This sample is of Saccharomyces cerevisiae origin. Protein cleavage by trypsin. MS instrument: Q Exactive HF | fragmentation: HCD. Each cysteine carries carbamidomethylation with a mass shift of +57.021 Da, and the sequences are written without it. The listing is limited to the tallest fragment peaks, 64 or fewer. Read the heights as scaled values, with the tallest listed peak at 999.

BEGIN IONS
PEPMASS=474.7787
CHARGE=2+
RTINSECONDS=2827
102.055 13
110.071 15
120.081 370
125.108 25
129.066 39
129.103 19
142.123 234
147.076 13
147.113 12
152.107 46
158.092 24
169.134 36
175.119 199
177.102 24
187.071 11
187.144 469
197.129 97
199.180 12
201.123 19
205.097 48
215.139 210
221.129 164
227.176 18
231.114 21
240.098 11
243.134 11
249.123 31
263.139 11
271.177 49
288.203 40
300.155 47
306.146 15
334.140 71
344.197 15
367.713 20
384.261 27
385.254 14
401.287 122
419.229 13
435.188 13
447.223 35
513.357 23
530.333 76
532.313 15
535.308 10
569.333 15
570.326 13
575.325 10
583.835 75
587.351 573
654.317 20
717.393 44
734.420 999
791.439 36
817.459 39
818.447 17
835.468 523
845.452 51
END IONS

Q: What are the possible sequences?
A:
  ITFGELLR, 0.99

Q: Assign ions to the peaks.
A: 102.055 -> imm. E, 120.081 -> imm. F, 158.092 -> y1-17, 175.119 -> y1, 177.102 -> internal FG-28, 187.071 -> internal GE, 187.144 -> a2, 197.129 -> b2-18, 199.180 -> internal LL-28, 205.097 -> internal FG, 215.139 -> b2, 221.129 -> internal TF-28, 227.176 -> internal LL, 231.114 -> internal TF-18, 243.134 -> internal EL, 249.123 -> internal TF, 271.177 -> y2-17, 288.203 -> y2, 300.155 -> internal GEL, 306.146 -> internal TFG, 334.140 -> internal FGE, 344.197 -> b3-18, 367.713 -> y6^2+, 384.261 -> y3-17, 401.287 -> y3, 419.229 -> b4, 435.188 -> internal TFGE, 447.223 -> internal FGEL, 530.333 -> y4, 570.326 -> y5-17, 587.351 -> y5, 717.393 -> y6-17, 734.420 -> y6, 817.459 -> y7-18, 818.447 -> y7-17, 835.468 -> y7